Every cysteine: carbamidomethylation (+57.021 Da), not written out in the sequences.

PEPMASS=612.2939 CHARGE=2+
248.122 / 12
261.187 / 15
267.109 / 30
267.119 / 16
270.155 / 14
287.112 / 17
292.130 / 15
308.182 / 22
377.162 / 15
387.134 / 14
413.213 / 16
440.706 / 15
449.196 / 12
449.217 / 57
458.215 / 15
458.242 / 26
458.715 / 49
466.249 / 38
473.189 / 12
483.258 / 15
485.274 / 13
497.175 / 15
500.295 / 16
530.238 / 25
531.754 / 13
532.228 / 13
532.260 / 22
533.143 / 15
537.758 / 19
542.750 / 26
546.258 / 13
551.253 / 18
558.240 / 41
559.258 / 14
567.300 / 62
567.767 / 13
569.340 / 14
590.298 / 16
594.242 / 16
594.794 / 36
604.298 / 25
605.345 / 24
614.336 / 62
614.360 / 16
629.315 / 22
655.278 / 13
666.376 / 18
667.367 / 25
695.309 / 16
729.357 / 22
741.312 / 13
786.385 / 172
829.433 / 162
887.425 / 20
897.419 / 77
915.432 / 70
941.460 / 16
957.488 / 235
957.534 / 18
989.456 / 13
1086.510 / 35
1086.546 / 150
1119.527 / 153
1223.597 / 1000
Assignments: {"267.109": "b2", "377.162": "b3-18", "449.217": "y3-17", "466.249": "y3", "558.240": "b4", "567.300": "y4", "666.376": "y5", "741.312": "b6-17", "829.433": "y6", "957.488": "y7", "1086.510": "y8", "1223.597": "precursor"}
Proposed peptide: HEQYVTQYR
Confidence: 99%
Modified residues: none | Chemical formula: C54H78N16O17 | Theoretical neutral mass: 1222.5731 Da | Intensity explained: 53% | Bond coverage: 6 of 8 | Organism: Arabidopsis thaliana | Precursor neutral mass: 1222.573 Da

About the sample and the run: The sample was obtained from Arabidopsis thaliana. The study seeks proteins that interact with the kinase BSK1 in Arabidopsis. Enzyme used for proteolysis: trypsin. Tandem mass spectra were obtained on timsTOF Pro by means of CID fragmentation.